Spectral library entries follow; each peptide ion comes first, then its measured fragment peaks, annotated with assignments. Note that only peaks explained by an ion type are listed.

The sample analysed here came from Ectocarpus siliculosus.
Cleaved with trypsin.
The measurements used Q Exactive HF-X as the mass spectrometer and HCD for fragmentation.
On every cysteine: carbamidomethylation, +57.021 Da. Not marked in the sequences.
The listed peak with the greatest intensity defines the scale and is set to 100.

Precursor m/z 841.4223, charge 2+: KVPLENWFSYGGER
120.081 41 immonium F
136.076 55 immonium Y
159.092 30 immonium W
175.119 40 y1
211.144 36 b2-17
228.170 18 b2
340.186 22 int(PLE)
668.297 31 y6
719.323 20 y12-17^2+
727.837 100 y12^2+
815.369 47 y7
1001.453 27 y8
1115.488 33 y9
1244.532 36 y10
1454.673 75 y12
ID confidence: 0.99